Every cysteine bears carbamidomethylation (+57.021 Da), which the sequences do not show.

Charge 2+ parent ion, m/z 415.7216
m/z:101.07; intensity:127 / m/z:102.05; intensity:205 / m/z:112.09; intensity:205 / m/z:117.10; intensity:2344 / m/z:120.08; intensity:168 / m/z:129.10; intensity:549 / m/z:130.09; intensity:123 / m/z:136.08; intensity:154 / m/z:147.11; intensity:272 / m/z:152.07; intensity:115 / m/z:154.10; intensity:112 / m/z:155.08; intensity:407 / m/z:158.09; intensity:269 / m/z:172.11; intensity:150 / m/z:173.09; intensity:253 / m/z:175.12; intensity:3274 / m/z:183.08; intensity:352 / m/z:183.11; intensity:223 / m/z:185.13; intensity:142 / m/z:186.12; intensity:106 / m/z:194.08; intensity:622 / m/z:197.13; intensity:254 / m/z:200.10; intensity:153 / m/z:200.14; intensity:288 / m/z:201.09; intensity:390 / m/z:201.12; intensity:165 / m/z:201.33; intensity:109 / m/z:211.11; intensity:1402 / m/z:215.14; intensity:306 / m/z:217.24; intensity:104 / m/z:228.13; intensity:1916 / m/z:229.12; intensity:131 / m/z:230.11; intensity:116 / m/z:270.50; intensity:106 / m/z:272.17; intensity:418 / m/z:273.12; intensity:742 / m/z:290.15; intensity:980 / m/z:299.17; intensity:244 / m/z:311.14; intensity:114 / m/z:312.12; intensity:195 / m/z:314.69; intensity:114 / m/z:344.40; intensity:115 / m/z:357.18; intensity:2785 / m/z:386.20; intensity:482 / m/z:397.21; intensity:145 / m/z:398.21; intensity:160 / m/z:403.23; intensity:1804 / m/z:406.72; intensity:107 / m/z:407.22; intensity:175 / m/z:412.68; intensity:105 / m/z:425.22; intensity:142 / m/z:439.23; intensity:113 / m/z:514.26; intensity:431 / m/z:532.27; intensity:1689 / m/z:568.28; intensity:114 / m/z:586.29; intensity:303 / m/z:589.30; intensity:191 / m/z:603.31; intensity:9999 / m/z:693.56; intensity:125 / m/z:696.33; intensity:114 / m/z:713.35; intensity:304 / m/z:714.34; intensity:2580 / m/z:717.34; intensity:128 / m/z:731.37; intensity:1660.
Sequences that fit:
#1 VQAEIDR (very strong, 99%)
PTMs: none
Calculated mass: 829.4294 Da
Share of listed intensity explained: 79%
Bond coverage: 6 of 6
Measured neutral mass: 829.429 Da
Residues the ladder does not order: none
Ions assigned: 175.12 [y1+]; 290.15 [y2+]; 403.23 [y3+]; 532.27 [y4+]; 603.31 [y5+]; 731.37 [y6+]; 228.13 [b2+]; 299.17 [b3+]; 158.09 [y1-NH3+]; 273.12 [y2-NH3+]; 386.20 [y3-NH3+]; 514.26 [y4-H2O+]; 586.29 [y5-NH3+]; 713.35 [y6-H2O+]; 714.34 [y6-NH3+]; 357.18 [y6-H2O++]; 211.11 [b2-NH3+]; 200.14 [a2+]; 172.11 [int(QA-CO)]; 173.09 [int(AE-CO)]; 183.08 [int(AE-H2O)]; 200.10 [int(QA)]; 201.09 [int(AE)]; 201.12 [int(ID-CO)]; 229.12 [int(ID)]; 101.07 [immonium Q]; 102.05 [immonium E]; 112.09 [immonium R-NH3]

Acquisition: Fragmented using HCD. Sample: chemically synthesised peptides.